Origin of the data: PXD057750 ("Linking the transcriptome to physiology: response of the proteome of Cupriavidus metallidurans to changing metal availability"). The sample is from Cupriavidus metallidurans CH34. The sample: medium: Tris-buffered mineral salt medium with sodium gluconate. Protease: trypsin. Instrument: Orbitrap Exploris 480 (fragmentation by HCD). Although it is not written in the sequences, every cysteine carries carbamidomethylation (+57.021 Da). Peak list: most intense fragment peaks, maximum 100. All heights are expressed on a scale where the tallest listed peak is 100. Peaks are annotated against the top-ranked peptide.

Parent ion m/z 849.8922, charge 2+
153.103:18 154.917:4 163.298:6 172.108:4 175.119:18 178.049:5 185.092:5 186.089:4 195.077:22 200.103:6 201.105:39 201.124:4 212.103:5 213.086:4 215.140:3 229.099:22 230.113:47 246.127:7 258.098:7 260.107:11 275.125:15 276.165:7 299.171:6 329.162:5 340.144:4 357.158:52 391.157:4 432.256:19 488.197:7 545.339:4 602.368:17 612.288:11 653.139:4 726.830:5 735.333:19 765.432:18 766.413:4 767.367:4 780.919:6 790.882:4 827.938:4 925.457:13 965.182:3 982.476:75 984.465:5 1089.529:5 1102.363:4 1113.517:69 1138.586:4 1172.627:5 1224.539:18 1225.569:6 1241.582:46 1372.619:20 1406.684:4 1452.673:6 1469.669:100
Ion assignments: y1 175.119, y2 276.165, y4 432.256, y5 545.339, y6 602.368, y7 765.432, y8 925.457, y9 982.476, y10 1113.517, y11 1241.582, y12 1372.619, y13 1469.669, y13 2+ 735.333, b2 230.113, y11-NH3 1224.539, y11-H2O 2+ 612.288, y13-NH3 2+ 726.830, b2-H2O 212.103, b2-NH3 213.086, a3 299.171, internal PM-CO 201.105, internal VT 201.124, internal PM 229.099, internal MQ 260.107, internal QPM 357.158, internal PMQM 488.197
Peptide: TQPMQMGCYGIGVTR
Estimated confidence: 99%
Modifications: only the fixed ones | Theoretical neutral mass: 1697.7688 Da | Precursor error: +0.6 ppm | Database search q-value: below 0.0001 | Source protein: Proline--tRNA ligase (proS, Q1LIQ4) | Location: 437-451 | Protein's organism: Cupriavidus metallidurans | Residues whose order the peaks leave open: T1-Q2, G12-V13